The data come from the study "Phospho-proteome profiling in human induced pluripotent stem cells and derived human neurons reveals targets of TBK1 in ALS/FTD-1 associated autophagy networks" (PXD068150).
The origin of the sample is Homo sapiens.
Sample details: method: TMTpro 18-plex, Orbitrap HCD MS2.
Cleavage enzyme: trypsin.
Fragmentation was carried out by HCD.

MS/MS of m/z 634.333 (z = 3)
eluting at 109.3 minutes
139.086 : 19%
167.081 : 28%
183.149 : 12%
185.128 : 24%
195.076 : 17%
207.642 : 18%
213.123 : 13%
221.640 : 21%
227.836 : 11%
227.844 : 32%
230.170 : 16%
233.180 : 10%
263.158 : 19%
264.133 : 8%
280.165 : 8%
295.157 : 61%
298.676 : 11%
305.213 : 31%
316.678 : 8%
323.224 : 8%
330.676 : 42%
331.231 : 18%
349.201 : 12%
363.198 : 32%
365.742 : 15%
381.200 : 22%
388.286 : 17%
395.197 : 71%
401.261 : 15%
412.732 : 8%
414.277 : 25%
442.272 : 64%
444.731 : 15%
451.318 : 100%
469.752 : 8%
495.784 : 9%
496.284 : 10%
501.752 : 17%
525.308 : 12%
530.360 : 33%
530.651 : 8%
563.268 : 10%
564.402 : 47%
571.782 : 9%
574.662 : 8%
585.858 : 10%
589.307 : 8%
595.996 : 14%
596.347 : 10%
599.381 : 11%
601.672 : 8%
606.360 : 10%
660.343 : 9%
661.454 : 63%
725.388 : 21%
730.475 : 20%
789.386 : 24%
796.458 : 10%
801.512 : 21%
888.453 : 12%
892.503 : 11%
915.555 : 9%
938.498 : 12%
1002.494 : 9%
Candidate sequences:
1. [+304.2071]-HM[+15.9949]AEVNAS[+79.9663]PLK[+304.2071] (near certain)
Modifications: a TMTpro tag on the N-terminus, oxidation on M2, phosphorylation on S8 and a TMTpro tag on K11 | Calculated monoisotopic mass: 1899.9775 Da | Explained intensity: 61% | Source protein: Mitofusin-2 (MFN2, O95140) | Protein's organism: Homo sapiens | Stretches of unproven order: A7-S8
Fragment matches: 221.640 = b1++; 295.157 = b2++; 305.213 = intact tag; 330.676 = b3++; 331.231 = y3++; 365.742 = y4-H3PO4++; 395.197 = b4++; 401.261 = y5-H3PO4++; 414.277 = a1; 442.272 = b1; 444.731 = b5++; 451.318 = y1; 501.752 = b6++; 525.308 = b2-CH4SO; 564.402 = y2; 571.782 = b8-H3PO4++; 589.307 = b2; 596.347 = b3-CH4SO; 601.672 = precursor-H3PO4+++; 660.343 = b3; 661.454 = y3; 725.388 = b4-CH4SO; 730.475 = y4-H3PO4; 789.386 = b4; 801.512 = y5-H3PO4; 888.453 = b5; 915.555 = y6-H3PO4; 938.498 = b6-CH4SO; 1002.494 = b6